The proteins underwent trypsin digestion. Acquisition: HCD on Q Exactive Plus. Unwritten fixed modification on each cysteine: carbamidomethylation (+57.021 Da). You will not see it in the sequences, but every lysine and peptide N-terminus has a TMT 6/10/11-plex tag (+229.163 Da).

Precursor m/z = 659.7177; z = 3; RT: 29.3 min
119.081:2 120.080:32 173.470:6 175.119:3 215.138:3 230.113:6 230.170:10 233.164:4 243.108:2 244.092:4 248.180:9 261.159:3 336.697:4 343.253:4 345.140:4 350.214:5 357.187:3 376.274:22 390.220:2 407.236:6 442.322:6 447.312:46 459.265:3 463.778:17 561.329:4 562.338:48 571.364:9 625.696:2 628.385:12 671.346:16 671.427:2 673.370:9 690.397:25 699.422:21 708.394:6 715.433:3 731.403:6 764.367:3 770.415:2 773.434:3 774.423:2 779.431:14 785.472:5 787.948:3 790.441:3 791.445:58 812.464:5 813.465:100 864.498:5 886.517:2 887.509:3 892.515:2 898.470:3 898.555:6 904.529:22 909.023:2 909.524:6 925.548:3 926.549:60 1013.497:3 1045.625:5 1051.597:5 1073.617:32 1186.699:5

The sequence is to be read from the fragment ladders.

A neutral mass of 1976.131 Da follows from the precursor at m/z 659.7177 with charge 3+.

From a start of water plus a proton (19.018), the y ions read from the C-terminal end:
y1 376.274: +357.256 = K(+229.16)
y2 447.312: +71.038 = A
y3 562.338: +115.026 = D
y4 690.397: +128.059 = Q
y5 791.445: +101.048 = T
y6 904.529: +113.084 = L/I
y7 1051.597: +147.068 = F
Gap between the last y ion and the whole peptide (MH+): 925.54 = a gap of unknown composition

Starting from a proton (1.007), the b series reads from the N-terminus:
b1 343.253: +342.246 = L/I with the terminal +229.16
b2 442.322: +99.069 = V
b3 571.364: +129.042 = E
b4 628.385: +57.021 = G
b5 699.422: +71.037 = A
b6 813.465: +114.043 = N
b7 926.549: +113.084 = L/I
b8 1073.617: +147.068 = F
b9 1186.699: +113.082 = L/I

The matched peptide reads IVEGANLFITQDAK and has a calculated mass of 1976.135 Da. The masses do not tell L from I, so that choice is not read from the ladders.

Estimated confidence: very high, 99%
Annotated peaks:
mz,ion
120.080,Imm-F
215.138,int. IT
230.113,int. TQ
230.170,tag ion
233.164,int. LF-CO
243.108,int. GAN
244.092,int. QD
261.159,int. LF
336.697,y4-H2O(2+)
343.253,b1
345.140,int. TQD
376.274,y1
442.322,b2
447.312,y2
562.338,y3
571.364,b3
628.385,b4
671.427,a5
673.370,y4-NH3
690.397,y4
699.422,b5
773.434,y5-H2O
774.423,y5-NH3
785.472,a6
791.445,y5
813.465,b6
886.517,y6-H2O
887.509,y6-NH3
898.555,a7
904.529,y6
909.524,b7-NH3
926.549,b7
1045.625,a8
1051.597,y7
1073.617,b8
1186.699,b9